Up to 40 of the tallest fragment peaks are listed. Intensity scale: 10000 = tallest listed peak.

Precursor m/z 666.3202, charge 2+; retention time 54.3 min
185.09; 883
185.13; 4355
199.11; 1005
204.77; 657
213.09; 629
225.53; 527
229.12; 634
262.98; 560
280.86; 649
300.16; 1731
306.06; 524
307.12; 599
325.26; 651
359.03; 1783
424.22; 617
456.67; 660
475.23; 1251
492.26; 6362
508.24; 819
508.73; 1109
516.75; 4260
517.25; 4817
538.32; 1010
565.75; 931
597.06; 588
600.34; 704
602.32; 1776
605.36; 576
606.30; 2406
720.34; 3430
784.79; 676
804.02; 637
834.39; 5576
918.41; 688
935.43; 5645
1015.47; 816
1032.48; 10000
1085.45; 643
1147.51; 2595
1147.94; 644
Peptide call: ALDPTNNNPGYR
Confidence in the match: 99%
Intensity explained: 78%
Bond coverage: 7 of 11
Organism: Chlorobaculum tepidum
Observed mass: 1330.626 Da
Order not shown by the fragments: A1-L2, P9-R12
Fragment ions:
- 492.26: y4
- 606.30: y5
- 720.34: y6
- 834.39: y7
- 935.43: y8
- 1032.48: y9
- 516.75: y9^2
- 1147.51: y10
- 185.13: b2
- 300.16: b3
- 475.23: y4-NH3
- 918.41: y8-NH3
- 508.24: y9-NH3^2
- 565.75: y10-NH3^2
- 185.09: DP-CO internal
- 199.11: PT internal
- 213.09: DP internal
- 229.12: LD internal
- 517.25: y9^2 iso1

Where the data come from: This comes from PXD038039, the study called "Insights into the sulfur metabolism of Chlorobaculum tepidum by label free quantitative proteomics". Source organism: Chlorobaculum tepidum TLS. Sample conditions: material: whole cell lysate; time: 20 hours post incubation. Proteolysis was carried out with trypsin. Acquired with HCD fragmentation.